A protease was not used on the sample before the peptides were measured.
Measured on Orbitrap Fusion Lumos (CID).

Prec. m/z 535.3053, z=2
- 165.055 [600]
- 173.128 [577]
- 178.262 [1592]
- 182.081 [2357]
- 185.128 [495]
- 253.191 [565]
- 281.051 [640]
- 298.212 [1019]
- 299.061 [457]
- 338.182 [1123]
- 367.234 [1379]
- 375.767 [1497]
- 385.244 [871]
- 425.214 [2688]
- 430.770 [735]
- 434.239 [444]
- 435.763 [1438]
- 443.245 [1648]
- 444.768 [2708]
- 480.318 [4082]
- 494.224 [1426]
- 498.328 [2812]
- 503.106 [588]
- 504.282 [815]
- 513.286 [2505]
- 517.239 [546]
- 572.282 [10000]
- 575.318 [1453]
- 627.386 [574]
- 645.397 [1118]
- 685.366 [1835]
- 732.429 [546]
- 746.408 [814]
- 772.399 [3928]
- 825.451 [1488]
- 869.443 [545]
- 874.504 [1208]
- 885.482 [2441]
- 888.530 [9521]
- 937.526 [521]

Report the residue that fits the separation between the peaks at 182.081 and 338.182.
Gap 156.101: arginine (R), residue mass 156.101.

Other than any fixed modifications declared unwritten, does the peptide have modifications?
Nope.

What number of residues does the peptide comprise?
9 residues long.

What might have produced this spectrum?
ALLSIFSRY [99%]

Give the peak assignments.
182.081: y(1); 185.128: b(2); 298.212: b(3); 338.182: y(2); 367.234: b(4)-H2O; 385.244: b(4); 425.214: y(3); 434.239: y(7)-H2O++; 435.763: b(8)-H2O++; 443.245: y(7)++; 444.768: b(8)++; 480.318: b(5)-H2O; 498.328: b(5); 572.282: y(4); 627.386: b(6)-H2O; 645.397: b(6); 685.366: y(5); 732.429: b(7); 772.399: y(6); 885.482: y(7); 888.530: b(8)

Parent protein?
Integrator complex subunit 1 (INTS1, Q8N201), residues 1119 to 1127.